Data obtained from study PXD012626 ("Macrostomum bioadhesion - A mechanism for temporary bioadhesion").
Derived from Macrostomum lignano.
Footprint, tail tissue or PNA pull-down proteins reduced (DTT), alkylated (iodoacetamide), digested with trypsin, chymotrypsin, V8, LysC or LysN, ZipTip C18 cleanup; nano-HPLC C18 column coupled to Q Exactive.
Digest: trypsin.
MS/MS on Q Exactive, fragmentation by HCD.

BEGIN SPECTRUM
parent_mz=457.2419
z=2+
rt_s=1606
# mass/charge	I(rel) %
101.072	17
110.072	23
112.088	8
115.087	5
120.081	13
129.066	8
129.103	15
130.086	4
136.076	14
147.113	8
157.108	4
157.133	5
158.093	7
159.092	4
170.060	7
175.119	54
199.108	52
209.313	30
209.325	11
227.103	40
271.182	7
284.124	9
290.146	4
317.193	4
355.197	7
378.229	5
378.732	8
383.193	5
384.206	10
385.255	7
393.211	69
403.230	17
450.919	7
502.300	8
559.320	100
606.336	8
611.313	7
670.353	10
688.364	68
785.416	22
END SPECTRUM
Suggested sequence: GAPEGVLDR
Estimated probability: 99%
Next best: none
Mods: none | Monoisotopic mass: 912.4665 Da | Explained intensity: 72% | Cleavages seen: 7 of 8 | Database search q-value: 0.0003
What each peak is:
- 101.072: a2
- 112.088: immonium R-NH3
- 129.066: b2
- 157.108: y1-H2O
- 158.093: y1-NH3
- 175.119: y1
- 199.108: internal PE-CO
- 227.103: internal PE
- 284.124: internal PEG
- 290.146: y2
- 383.193: internal PEGV
- 384.206: y7-H2O²⁺
- 393.211: y7²⁺
- 403.230: y3
- 502.300: y4
- 559.320: y5
- 670.353: y6-H2O
- 688.364: y6
- 785.416: y7